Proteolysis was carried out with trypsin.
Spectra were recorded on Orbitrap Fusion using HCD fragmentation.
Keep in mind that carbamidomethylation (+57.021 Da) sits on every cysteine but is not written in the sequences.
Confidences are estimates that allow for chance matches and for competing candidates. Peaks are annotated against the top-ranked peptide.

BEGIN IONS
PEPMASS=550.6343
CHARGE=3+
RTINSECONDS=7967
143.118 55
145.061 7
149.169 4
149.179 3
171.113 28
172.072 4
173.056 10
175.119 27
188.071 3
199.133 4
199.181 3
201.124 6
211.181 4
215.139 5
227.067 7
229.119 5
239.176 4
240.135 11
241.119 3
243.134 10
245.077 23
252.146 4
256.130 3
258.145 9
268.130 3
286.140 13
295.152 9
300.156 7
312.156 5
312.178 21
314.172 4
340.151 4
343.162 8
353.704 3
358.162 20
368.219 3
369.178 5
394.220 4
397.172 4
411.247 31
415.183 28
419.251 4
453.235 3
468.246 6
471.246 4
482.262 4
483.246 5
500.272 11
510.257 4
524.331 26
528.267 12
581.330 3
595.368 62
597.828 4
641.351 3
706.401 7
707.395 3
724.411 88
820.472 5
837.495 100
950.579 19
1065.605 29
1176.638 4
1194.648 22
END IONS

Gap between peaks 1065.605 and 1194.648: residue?
The gap is 129.043, which matches glutamate (E), residue mass 129.043.

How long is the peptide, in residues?
A total of 15 residues.

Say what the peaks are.
y1 +R 175.119
y2 +H 312.178
y3 +V 411.247
y4 +I 524.331
y5 +A 595.368
y6 +E 724.411
y7 +L 837.495
y7^2 419.251
y8 +I 950.579
y9 +D 1065.605
y10 +E 1194.648
y10^2 597.828
b2 +N[Deamidated]G 173.056
b3 +I 286.140
b4 +G 343.162
y2-17 295.152
y3-17 394.220
y6-18 706.401
y6-18^2 353.704
y7-17 820.472
y10-18 1176.638
b3-18 268.130
a2 145.061
a3 258.145
int. GI-28 143.118
int. GI 171.113
int. DI-28 201.124
int. IE-28 215.139
int. ED-18 227.067
int. DI 229.119
int. IE 243.134
int. ED 245.077
int. GIE 300.156
int. LEA 314.172
int. IED-18 340.151
int. IED 358.162
int. GIED 415.183
int. IEDI 471.246

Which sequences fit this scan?
N[Deamidated]GIGIEDILEAIVHR (very high, 98%)

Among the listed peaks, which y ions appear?
y1, y2, y3, y4, y5, y6, y7, y8, y9 and y10.

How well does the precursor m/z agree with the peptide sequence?
The error is +1.6 ppm, given a calculated m/z of 550.6334.